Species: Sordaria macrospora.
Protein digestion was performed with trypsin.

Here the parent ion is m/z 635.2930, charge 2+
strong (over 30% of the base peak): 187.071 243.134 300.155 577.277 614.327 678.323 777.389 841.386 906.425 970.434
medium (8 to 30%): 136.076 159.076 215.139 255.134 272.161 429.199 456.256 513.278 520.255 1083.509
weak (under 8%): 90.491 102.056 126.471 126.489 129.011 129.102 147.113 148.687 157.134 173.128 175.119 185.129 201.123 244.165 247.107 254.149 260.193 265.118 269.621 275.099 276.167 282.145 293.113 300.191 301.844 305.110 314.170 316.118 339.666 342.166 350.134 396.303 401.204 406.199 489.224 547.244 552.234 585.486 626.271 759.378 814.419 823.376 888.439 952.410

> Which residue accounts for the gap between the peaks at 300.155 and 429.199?
Gap: 129.044 | Match: glutamate (E) | Residue mass: 129.043

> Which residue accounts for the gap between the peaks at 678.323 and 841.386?
The residue mass of tyrosine (Y) is 163.063, which matches the gap of 163.063.

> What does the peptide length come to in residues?
11 residues long.

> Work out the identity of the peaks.
y1 175.12; y2 276.17; y4 520.26; y5 577.28; y6 678.32; y6^2+ 339.67; y7 841.39; y8 970.43; y9 1083.51; b2 187.07; b3 300.16; b4 429.20; y4-64 456.26; y5-64 513.28; y6-64 614.33; y7-64 777.39; y7-18 823.38; y8-64 906.43; b3-18 282.15; a2 159.08; a3 272.16; a4 401.20; int. AL-28 157.13; int. AL 185.13; int. LE-28 215.14; int. LE 243.13; int. YT-18 247.11; int. YT 265.12; int. EY 293.11; int. ALE 314.17; int. LEY 406.20; immonium E 102.06; immonium Y 136.08

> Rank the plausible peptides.
DALEYTGPM(+15.99)TR
How sure: high

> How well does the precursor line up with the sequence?
With a calculated m/z of 635.2926, the error comes to +0.6 ppm.

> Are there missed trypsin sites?
Zero missed sites.

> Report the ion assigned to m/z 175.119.
mz=175.119; ion=y1; description=the last residue (R), charge 1+

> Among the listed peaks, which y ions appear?
y1, y2, y4, y5, y6, y7, y8 and y9.